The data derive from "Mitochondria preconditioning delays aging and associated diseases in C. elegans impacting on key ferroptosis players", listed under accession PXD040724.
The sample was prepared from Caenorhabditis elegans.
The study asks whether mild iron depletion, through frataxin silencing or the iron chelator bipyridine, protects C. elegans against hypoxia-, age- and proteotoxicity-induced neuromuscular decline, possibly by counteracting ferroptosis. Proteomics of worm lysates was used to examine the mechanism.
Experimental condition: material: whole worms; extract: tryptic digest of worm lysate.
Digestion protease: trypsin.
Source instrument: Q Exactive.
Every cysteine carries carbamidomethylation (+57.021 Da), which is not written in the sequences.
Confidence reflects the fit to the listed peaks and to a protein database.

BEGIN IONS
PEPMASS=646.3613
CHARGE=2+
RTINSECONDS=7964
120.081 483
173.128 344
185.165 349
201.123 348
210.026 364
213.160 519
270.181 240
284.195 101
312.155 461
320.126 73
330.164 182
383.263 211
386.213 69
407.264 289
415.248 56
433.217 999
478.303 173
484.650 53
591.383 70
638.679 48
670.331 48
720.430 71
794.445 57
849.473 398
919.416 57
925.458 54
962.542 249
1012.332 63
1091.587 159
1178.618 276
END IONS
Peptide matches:
  ISEIEELAFLK (confident, 99%)
Chemical formula: C60H98N12O19
Precursor mass error: +0.7 ppm
Matched intensity: 51%
Backbone bonds with an ion: 8 of 10
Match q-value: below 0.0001
Source protein: COP9 signalosome complex subunit 3 (csn-3, Q9N425)
Residues: 399-409
Protein's organism: Caenorhabditis elegans
Residues the ladder does not order: F9-K11
Labelled peaks:
ion	m/z
y3 +FLK	407.264
y4 +A	478.303
y5 +L	591.383
y6 +E	720.430
y7 +E	849.473
y8 +I	962.542
y9 +E	1091.587
y10 +S	1178.618
b2 +IS	201.123
b3 +E	330.164
b3-H2O	312.155
a2	173.128
imm. F	120.081